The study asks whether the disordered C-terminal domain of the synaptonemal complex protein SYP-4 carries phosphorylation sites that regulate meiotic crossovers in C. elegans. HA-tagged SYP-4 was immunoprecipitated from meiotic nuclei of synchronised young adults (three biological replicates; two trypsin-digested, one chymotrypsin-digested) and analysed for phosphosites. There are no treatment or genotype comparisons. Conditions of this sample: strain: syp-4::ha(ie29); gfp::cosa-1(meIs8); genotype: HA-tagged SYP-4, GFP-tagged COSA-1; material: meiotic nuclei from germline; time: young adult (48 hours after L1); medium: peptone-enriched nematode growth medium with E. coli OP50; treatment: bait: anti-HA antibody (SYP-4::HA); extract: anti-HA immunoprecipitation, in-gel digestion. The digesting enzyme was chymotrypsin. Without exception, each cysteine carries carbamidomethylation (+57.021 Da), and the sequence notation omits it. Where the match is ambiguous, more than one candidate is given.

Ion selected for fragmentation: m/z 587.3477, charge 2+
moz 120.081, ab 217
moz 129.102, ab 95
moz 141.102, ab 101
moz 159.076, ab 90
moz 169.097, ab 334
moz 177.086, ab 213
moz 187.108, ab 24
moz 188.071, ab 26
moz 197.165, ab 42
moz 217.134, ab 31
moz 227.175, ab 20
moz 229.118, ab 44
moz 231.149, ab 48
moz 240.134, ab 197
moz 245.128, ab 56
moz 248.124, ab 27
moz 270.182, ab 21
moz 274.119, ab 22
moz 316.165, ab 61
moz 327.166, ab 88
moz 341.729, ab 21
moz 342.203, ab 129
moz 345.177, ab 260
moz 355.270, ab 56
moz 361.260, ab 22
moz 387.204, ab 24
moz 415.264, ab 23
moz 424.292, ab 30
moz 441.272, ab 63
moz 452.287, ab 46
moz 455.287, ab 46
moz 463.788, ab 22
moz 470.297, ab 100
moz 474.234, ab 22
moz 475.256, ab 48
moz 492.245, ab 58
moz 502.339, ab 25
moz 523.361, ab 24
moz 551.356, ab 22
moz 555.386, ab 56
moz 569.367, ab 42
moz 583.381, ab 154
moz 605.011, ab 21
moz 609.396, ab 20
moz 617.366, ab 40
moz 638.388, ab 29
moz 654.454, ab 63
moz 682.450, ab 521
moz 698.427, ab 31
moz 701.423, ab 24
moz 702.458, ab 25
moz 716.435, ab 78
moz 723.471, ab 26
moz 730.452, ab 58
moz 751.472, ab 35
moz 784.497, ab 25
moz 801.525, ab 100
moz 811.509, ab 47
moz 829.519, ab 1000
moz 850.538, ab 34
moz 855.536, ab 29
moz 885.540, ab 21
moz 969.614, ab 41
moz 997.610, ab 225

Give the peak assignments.
imm. F 120.081 | internal PA-CO 141.102 | y2-H2O 159.076 | internal PA 169.097 | y2 177.086 | internal FP-CO 217.134 | internal LL 227.175 | internal LD 229.118 | internal PAA 240.134 | internal FP 245.128 | y3 248.124 | internal FPA 316.165 | y4-H2O 327.166 | b6(2+) 341.729 | internal LLD 342.203 | y4 345.177 | b3 355.270 | internal FPAA 387.204 | b7(2+) 415.264 | internal LDIV 441.272 | b4-H2O 452.287 | internal LLDI 455.287 | b8(2+) 463.788 | b4 470.297 | y5-H2O 474.234 | internal DIVF 475.256 | y5 492.245 | a5 555.386 | b5 583.381 | a6 654.454 | b6 682.450 | a7 801.525 | b7-H2O 811.509 | b7 829.519 | a9 969.614 | b9 997.610

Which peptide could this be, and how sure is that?
1. KLLDIVFPAAS (prob. 99%)

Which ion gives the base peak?
m/z 829.519 is labelled b7, which refers to the first 7 residues (KLLDIVF), charge 1+.